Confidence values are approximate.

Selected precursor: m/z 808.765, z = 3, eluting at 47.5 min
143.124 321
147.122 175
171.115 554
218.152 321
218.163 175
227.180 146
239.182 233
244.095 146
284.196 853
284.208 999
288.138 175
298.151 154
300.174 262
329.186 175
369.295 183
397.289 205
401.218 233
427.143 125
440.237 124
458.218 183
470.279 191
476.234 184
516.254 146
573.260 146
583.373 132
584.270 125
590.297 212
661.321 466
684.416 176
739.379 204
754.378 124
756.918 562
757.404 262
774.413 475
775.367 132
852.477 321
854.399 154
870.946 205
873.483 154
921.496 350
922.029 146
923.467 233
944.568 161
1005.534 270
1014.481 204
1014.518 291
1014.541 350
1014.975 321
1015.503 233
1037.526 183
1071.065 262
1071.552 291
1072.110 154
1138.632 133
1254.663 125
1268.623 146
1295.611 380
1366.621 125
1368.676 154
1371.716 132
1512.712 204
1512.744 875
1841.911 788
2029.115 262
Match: AVILWTLDPAERDAVLANEEAK
Reliability: 99%
Modifications: none
Chemical formula: C108H174N28O35
Monoisotopic mass: 2423.2696 Da
Share of listed intensity explained: 59%
Backbone bonds with an ion: 12 of 21
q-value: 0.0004
Measured neutral mass: 2423.273 Da
Residues the ladder does not order: A1-V2, L7-D8, P9-A14, A21-K22
Identified fragments: a2+ (143.124), b2+ (171.115), y2+ (218.152), int(IL) (227.180), int(NE) (244.095), b3+ (284.196), int(WT) (288.138), int(LW) (300.174), y3-H2O+ (329.186), a4+ (369.295), b4+ (397.289), int(LWT) (401.218), y4-H2O+ (458.218), y4+ (476.234), int(WTLD) (516.254), y5-NH3+ (573.260), b5+ (583.373), y5+ (590.297), y6+ (661.321), b6+ (684.416), y14++ (756.918), y7-NH3+ (757.404), y7+ (774.413), y16++ (870.946), y8+ (873.483), y17++ (921.496), y18-H2O++ (1005.534), y18++ (1014.518), y19++ (1071.065), y19++ 13C (1071.552), y14+ (1512.744), y17+ (1841.911)

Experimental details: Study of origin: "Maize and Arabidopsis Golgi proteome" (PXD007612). Species in the dataset: Arabidopsis thaliana and Zea mays. Digestion enzyme: trypsin. MS/MS acquired on TripleTOF 5600.